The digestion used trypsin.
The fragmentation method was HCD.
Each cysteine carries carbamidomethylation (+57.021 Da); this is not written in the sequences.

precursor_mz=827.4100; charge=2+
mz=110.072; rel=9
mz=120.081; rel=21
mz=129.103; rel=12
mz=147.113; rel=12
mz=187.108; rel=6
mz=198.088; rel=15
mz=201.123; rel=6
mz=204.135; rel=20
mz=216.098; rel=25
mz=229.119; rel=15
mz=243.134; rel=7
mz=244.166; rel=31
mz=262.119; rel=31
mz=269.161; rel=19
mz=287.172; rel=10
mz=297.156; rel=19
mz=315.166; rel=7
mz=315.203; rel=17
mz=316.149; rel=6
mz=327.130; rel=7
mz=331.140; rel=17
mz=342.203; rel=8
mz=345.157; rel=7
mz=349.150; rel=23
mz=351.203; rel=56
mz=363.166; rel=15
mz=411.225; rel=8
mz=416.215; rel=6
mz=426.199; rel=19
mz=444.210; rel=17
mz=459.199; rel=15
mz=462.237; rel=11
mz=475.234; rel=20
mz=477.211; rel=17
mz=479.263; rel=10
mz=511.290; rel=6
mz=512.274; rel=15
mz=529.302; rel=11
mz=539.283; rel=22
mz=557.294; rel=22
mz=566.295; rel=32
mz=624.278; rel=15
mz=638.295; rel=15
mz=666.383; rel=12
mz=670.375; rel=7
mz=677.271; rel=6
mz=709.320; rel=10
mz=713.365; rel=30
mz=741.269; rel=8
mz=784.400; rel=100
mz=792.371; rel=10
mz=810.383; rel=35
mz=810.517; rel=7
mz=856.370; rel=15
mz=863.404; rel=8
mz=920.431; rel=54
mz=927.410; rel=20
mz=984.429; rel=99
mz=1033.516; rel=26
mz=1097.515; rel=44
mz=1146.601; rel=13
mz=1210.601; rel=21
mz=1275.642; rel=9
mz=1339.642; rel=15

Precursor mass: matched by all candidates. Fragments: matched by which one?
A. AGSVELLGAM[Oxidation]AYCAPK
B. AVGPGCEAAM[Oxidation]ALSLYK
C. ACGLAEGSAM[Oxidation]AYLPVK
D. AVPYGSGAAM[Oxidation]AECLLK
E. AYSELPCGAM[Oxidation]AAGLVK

A; AGSVELLGAM[Oxidation]AYCAPK.

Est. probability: 0.90
Assignments: 147.113: y1, 244.166: y2, 315.203: y3, 475.234: y4, 638.295: y5, 856.370: y7, 927.410: y8, 984.429: y9, 1097.515: y10, 1210.601: y11, 1339.642: y12, 216.098: b3, 315.166: b4, 444.210: b5, 557.294: b6, 670.375: b7, 129.103: y1-H2O, 792.371: y7-CH4SO, 863.404: y8-CH4SO, 920.431: y9-CH4SO, 1033.516: y10-CH4SO, 1146.601: y11-CH4SO, 1275.642: y12-CH4SO, 198.088: b3-H2O, 297.156: b4-H2O, 426.199: b5-H2O, 539.283: b6-H2O, 287.172: a4, 416.215: a5, 529.302: a6, 316.149: int SVE, 342.203: int VEL